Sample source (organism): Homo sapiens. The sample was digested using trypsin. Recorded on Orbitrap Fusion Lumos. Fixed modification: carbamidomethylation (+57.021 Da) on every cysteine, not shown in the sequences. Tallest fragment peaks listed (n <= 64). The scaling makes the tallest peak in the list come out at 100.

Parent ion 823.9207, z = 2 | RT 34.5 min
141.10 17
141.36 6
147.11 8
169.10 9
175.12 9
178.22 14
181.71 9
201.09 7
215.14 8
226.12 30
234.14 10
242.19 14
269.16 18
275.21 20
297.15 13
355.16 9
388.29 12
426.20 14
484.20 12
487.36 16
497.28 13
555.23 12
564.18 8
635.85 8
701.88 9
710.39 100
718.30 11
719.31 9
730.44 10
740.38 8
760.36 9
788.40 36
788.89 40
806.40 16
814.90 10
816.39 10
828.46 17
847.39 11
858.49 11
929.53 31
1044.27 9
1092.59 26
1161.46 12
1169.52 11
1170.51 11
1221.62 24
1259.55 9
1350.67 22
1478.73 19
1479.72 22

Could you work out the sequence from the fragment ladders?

Neutral mass 1645.827 Da (precursor m/z 823.9207, 2+).

y series, read from the C-terminus, beginning at water plus a proton (19.018):
y1 147.11: +128.09 = K
y2 275.21: +128.10 = K
y3 388.29: +113.08 = L/I
y4 487.36: +99.07 = V
y6 730.44: +243.08 = tentatively D + Q, or E + N, order unknown
y7 858.49: +128.05 = Q
y8 929.53: +71.04 = A
y9 1092.59: +163.06 = Y
y10 1221.62: +129.03 = E
y11 1350.67: +129.05 = E
y(n) 1478.73: +128.06 = tentatively Q, or A + G, order unknown
Final y -> MH+: 168.10 = tentatively A + P, order unknown

Starting from a proton (1.007), the b series reads from the N-terminus:
b2 169.10: +168.09 = tentatively A + P, order unknown
b3 226.12: +57.02 = G
b4 297.15: +71.03 = A
b5 426.20: +129.05 = E
b6 555.23: +129.03 = E
b7 718.30: +163.07 = Y
b(n) 1259.55: +541.25 = a stretch that the mass alone does not identify
Delta (MH+ - H2O - last b): 369.27 = a stretch that the mass alone does not identify

From these steps alone: [168.09]GAEEYAQ[243.08]VLKK. Any L could be I.

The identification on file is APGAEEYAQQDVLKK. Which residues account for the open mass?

AP weighs 168.090, for the gap of 168.09.
QD weighs 243.086, for the gap of 243.08.
The peptide's calculated mass is 1645.831 Da.

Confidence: 99%
Labelled peaks: 141.10 a2 | 147.11 y1 | 169.10 b2 | 201.09 internal AE | 226.12 b3 | 242.19 internal LK | 269.16 a4 | 275.21 y2 | 297.15 b4 | 355.16 internal PGAE | 388.29 y3 | 426.20 b5 | 484.20 internal PGAEE | 487.36 y4 | 555.23 b6 | 718.30 b7 | 730.44 y6 | 788.40 y14(2+) | 788.89 y14(2+) M+1 | 814.90 prec-18(2+) | 858.49 y7 | 929.53 y8 | 1092.59 y9 | 1221.62 y10 | 1259.55 b12 | 1350.67 y11 | 1478.73 y13